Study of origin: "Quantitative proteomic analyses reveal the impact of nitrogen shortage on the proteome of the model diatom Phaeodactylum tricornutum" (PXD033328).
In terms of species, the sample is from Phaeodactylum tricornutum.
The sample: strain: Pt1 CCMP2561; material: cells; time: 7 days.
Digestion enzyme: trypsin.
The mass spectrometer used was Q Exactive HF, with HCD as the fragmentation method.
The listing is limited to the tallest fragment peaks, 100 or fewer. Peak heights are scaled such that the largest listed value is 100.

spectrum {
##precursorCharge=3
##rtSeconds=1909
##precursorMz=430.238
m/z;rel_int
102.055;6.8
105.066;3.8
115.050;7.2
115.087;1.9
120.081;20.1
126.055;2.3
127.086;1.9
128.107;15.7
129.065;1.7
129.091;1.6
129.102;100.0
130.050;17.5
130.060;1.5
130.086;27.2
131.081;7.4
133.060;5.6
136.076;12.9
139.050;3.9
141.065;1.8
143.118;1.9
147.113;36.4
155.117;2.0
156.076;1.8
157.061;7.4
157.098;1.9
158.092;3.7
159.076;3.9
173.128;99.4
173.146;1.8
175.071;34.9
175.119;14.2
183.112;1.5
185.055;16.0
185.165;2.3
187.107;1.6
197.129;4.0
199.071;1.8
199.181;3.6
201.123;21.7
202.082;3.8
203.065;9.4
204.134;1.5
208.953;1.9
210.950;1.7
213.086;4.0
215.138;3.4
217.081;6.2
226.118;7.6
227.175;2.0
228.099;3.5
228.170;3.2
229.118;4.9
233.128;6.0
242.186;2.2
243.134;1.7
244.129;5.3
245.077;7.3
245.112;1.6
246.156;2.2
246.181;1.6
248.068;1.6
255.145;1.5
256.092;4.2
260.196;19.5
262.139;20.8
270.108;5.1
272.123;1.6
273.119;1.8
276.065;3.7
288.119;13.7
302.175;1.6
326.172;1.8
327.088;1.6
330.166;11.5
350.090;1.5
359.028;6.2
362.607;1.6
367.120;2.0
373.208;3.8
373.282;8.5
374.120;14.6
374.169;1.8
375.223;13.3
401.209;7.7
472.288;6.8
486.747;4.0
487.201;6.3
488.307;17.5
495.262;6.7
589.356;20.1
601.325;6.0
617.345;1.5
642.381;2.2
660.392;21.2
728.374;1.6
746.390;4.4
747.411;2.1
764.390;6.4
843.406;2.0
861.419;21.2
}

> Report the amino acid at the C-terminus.
Lysine (K)

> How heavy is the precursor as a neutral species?
By the relation M = (m/z − 1.00728) × 3, M is 1287.692 Da.

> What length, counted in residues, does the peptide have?
A total of 11 residues.

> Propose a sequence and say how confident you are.
1. SIVKDEELLDK	very high, 99%

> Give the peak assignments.
Imm-E = 102.055; y1-H2O = 129.102; y1-NH3 = 130.086; y1 = 147.113; a2 = 173.128; b2-H2O = 183.112; b2 = 201.123; y2-H2O = 244.129; y2-NH3 = 245.112; y2 = 262.139; internal DEE = 374.120; y3 = 375.223; y8-NH3(2+) = 486.747; internal DEEL = 487.201; y4 = 488.307; y8(2+) = 495.262; y5 = 617.345; y6-H2O = 728.374; y6 = 746.390; y7-H2O = 843.406; y7 = 861.419

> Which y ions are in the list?
y1, y2, y3, y4, y5, y6, y7 and y8.